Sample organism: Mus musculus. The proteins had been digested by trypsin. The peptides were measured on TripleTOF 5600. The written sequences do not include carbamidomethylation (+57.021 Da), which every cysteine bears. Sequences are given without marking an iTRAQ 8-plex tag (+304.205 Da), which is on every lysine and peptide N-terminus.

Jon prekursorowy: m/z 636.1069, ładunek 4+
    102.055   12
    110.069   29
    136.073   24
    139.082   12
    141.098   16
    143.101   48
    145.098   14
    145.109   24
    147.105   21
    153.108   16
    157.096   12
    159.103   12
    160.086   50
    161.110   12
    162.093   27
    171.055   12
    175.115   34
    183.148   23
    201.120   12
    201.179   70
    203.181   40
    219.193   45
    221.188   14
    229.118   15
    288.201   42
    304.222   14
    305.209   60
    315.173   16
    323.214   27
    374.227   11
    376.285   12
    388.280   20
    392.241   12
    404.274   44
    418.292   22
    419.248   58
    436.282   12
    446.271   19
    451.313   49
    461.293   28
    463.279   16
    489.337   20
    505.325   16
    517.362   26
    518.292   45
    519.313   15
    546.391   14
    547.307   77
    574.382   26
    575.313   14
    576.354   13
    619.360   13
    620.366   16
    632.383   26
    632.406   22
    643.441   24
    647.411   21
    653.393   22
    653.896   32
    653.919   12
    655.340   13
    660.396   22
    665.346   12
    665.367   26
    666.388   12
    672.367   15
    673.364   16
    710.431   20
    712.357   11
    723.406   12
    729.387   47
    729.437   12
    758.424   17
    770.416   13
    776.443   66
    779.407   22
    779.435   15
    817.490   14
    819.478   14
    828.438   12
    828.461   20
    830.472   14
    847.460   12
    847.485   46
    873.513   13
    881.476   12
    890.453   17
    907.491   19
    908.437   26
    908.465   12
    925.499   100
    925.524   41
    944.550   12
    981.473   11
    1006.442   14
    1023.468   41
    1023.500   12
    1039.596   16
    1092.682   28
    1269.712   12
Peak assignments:
m/z 175.115: y1
m/z 288.201: y2
m/z 518.292: y4
m/z 665.367: y5
m/z 779.407: y6
m/z 908.437: y7
m/z 1023.468: y8
m/z 419.248: b1
m/z 547.307: b2
m/z 660.396: b3
m/z 1092.682: b4
m/z 653.896: b6++
m/z 710.431: b7++
m/z 817.490: b9++
m/z 890.453: y7-H2O
m/z 1006.442: y8-NH3
m/z 873.513: b10-NH3++
m/z 519.313: a2
m/z 632.406: a3
m/z 102.055: immonium E
m/z 305.209: intact tag
Top candidate: NQIKVDLVDENFTELR
Confidence: 99%
Lower-ranked matches: -
Explained intensity: 27%
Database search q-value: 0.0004
Source protein: Ubiquitin-conjugating enzyme E2 K (Ube2k, P61087)
Protein's organism: Mus musculus
Precursor neutral mass: 2540.398 Da